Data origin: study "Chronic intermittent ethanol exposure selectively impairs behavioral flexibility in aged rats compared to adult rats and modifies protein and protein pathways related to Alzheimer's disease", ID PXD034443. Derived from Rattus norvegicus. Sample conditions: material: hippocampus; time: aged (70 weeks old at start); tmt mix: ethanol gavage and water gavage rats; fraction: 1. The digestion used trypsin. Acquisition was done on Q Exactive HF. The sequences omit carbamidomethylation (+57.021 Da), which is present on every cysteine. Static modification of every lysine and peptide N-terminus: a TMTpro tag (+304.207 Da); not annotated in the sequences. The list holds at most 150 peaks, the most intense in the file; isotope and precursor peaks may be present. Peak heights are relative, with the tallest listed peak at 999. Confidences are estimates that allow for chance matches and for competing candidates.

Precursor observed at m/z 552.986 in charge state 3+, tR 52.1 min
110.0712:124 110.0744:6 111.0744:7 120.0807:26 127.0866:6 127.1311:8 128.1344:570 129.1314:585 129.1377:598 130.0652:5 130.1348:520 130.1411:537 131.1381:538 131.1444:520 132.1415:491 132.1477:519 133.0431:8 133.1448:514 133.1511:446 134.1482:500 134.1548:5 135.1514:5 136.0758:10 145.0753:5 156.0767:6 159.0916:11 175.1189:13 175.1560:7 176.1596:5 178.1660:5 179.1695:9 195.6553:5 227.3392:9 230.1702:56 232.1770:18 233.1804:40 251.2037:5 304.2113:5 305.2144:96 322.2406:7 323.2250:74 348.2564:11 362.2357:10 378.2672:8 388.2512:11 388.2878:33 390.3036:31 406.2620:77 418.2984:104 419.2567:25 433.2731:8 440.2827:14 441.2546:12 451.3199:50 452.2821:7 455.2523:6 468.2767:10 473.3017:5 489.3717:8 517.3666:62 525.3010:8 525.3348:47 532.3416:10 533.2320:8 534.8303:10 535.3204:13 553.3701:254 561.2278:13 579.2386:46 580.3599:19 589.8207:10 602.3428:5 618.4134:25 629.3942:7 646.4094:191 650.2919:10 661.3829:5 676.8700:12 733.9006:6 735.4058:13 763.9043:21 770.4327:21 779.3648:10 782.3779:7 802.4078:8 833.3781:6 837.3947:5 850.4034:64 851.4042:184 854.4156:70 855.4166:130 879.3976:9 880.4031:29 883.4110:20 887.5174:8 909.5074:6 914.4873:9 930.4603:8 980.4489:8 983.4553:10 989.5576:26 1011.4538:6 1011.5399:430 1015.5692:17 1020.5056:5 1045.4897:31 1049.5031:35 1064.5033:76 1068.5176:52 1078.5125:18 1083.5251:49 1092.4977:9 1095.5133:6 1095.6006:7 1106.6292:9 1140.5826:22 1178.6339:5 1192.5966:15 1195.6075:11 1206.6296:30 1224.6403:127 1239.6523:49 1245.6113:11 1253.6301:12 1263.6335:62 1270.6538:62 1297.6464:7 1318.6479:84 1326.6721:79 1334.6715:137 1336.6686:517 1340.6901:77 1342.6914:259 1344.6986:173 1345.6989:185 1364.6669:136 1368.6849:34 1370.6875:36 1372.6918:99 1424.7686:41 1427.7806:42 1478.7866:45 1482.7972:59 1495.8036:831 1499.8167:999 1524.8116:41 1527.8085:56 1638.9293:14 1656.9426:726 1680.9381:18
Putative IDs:
1. LVEPGSPAEK, carrying a sodium ion in place of a proton (+21.982 Da) at an undetermined site [low]
Neutral mass: 1655.936 Da
Assigned peaks: tag reporter = 127.1311 | tag reporter = 128.1344 | tag reporter = 129.1314 | tag reporter = 129.1377 | tag reporter = 130.1348 | tag reporter = 130.1411 | tag reporter = 131.1381 | tag reporter = 131.1444 | tag reporter = 132.1415 | tag reporter = 132.1477 | tag reporter = 133.1448 | tag reporter = 133.1511 | tag reporter = 134.1482 | tag reporter = 134.1548 | tag reporter = 135.1514 | whole tag = 305.2144 | a1+ = 390.3036 | b1+ = 418.2984 | y1+ = 451.3199 | a2+ = 489.3717 | b2+ = 517.3666 | y2+ = 602.3428 | a3+ = 618.4134 | b3+ = 646.4094 | y4+ = 770.4327 | b6+ = 887.5174 | y6+ = 914.4873 | y7+ = 1011.5399 | y8+ = 1140.5826 | a9+ = 1178.6339 | b9+ = 1206.6296 | y9+ = 1239.6523 | p+ = 1656.9426